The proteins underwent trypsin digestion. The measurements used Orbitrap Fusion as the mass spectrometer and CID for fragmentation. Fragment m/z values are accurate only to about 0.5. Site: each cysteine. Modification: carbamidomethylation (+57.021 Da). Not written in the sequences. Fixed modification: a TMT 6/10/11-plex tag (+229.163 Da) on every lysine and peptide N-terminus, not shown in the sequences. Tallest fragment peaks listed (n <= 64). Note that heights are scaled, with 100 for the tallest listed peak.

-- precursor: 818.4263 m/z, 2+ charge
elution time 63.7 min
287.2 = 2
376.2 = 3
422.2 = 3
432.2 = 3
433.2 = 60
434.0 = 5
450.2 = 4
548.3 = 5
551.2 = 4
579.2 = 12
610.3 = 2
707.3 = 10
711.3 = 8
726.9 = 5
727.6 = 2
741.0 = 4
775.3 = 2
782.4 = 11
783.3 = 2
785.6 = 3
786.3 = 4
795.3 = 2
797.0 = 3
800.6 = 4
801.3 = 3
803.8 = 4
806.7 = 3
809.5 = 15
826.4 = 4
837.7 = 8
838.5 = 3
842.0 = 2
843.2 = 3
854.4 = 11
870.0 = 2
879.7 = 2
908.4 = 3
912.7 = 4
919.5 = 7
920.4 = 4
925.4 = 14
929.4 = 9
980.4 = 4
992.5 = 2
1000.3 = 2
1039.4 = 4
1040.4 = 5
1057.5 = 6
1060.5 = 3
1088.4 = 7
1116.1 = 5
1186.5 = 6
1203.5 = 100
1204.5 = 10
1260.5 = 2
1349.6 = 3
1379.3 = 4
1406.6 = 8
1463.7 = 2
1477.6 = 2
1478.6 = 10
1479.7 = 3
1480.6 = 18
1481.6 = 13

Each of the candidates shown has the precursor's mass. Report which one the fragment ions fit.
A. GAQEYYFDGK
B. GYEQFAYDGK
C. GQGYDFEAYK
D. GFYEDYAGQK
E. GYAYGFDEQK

B fits best. Matched b and y ions stand at 8 for A, 18 for B, 5 for C, 8 for D and 7 for E.

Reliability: 0.99
Annotated peaks: y1 = 376.2, y2 = 433.2, y3 = 548.3, y4 = 711.3, y5 = 782.4, y6 = 929.4, y7 = 1057.5, y9 = 1349.6, b1 = 287.2, b2 = 450.2, b3 = 579.2, b4 = 707.3, b5 = 854.4, b6 = 925.4, b7 = 1088.4, b8 = 1203.5, b9 = 1260.5, y7-18 = 1039.4, y7-17 = 1040.4, b2-18 = 432.2, b6-17 = 908.4, a2 = 422.2, a3 = 551.2, a5 = 826.4, a7 = 1060.5, p-18^2+ = 809.5, y5 isotope = 783.3, b8 isotope = 1204.5